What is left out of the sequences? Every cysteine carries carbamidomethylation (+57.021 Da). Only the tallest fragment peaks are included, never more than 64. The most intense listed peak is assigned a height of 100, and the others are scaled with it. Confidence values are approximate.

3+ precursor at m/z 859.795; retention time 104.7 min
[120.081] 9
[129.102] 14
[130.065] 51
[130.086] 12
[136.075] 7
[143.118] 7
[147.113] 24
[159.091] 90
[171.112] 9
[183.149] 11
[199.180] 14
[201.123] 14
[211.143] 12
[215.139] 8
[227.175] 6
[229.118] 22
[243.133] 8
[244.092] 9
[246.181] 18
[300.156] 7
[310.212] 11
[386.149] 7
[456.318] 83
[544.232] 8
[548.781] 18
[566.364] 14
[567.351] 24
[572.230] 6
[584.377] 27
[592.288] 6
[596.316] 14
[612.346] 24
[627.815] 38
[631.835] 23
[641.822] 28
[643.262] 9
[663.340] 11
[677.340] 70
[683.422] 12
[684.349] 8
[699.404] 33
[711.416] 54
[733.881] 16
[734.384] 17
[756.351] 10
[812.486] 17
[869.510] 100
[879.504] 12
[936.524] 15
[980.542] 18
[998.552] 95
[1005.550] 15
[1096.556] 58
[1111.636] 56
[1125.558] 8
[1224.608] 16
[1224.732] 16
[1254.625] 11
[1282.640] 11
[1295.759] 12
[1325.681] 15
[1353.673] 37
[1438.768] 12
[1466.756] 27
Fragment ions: 147.113 (y1 +K) | 246.181 (y2 +V) | 456.318 (y4 +PI) | 584.377 (y5 +Q) | 699.404 (y6 +D) | 812.486 (y7 +I) | 869.510 (y8 +G) | 998.552 (y9 +E) | 1111.636 (y10 +I) | 1295.759 (y12 +AL) | 229.118 (b2 +VE) | 612.346 (b5 +LNR) | 711.416 (b6 +V) | 879.504 (b8 +PA) | 936.524 (b9 +G) | 1096.556 (b10 +C) | 548.781 (b10(2+)) | 1282.640 (b11 +W) | 641.822 (b11(2+)) | 1353.673 (b12 +A) | 677.340 (b12(2+)) | 1466.756 (b13 +L) | 733.881 (b13(2+)) | 129.102 (y1-18) | 130.086 (y1-17) | 567.351 (y5-17) | 980.542 (y9-18) | 201.123 (a2) | 683.422 (a6) | 1325.681 (a12) | 1438.768 (a13) | 143.118 (int GI-28) | 171.112 (int GI) | 183.149 (int PI-28) | 199.180 (int LI-28) | 211.143 (int PI) | 215.139 (int EL-28) | 227.175 (int LI) | 243.133 (int EL) | 244.092 (int DQ) | 300.156 (int IEG) | 310.212 (int PIV) | 386.149 (int PAGC) | 572.230 (int PAGCW) | 643.262 (int PAGCWA) | 159.091 (imm. W) | 734.384 (b13(2+)+i)
Best candidate: VELNRVPAGCWALIEGIDQPIVK
Confidence: probable
Modified residues: only the fixed ones
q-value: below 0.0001
From protein: 116 kDa U5 small nuclear ribonucleoprotein component (LOC113494621, A0A7E5VKK1)
Neutral mass: 2576.363 Da
Residues whose order the peaks leave open: V1-E2, L3-R5, P7-A8, P20-I21

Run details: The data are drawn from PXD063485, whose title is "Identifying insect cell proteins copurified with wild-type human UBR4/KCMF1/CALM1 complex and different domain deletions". This sample is of Trichoplusia ni origin. Recorded for this sample: strain: High Five cells; material: purified recombinant human UBR4/KCMF1/CALM1 complex with copurified insect proteins; extract: HisTrap affinity and size-exclusion purification. The digesting enzyme was trypsin. Fragment spectra were generated by HCD and measured on Orbitrap Exploris 480.